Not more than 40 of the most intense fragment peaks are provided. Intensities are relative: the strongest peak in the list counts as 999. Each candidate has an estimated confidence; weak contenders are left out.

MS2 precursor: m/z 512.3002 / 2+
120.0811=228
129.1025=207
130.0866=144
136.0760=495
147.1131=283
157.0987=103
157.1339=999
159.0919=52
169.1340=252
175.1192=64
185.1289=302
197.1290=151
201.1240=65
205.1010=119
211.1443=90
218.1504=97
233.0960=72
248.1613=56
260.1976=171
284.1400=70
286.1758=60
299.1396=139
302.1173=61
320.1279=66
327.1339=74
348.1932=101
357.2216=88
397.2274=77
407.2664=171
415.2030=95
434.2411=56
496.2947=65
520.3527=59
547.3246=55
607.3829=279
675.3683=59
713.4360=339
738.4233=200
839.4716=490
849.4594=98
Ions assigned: 120.0811 imm F, 129.1025 y1-H2O, 130.0866 y1-NH3, 147.1131 y1, 157.1339 a2, 185.1289 b2, 201.1240 internal SL, 205.1010 internal TM-CO, 233.0960 internal TM, 260.1976 y2, 286.1758 b3, 302.1173 internal TMS-H2O, 320.1279 internal TMS, 348.1932 internal SLF, 407.2664 y3, 520.3527 y4, 607.3829 y5, 738.4233 y6, 839.4716 y7
Interpretation: ALTMSLFLK
Est. probability: 0.99
PTMs: none
Molecular formula: C48H82N10O12S
Mass error: +2.4 ppm
Share of listed intensity explained: 61%
Cleavages seen: 7 of 8
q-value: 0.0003
Neutral mass: 1022.586 Da
Residues whose order the peaks leave open: A1-L2

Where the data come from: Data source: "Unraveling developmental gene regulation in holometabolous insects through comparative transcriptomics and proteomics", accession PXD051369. The sample is from Bombyx mori. Recorded for this sample: material: whole animal; time: pupa, day 3 post-pupation; stage: pupa. enzyme=trypsin. Acquired on Orbitrap Exploris 480 with HCD.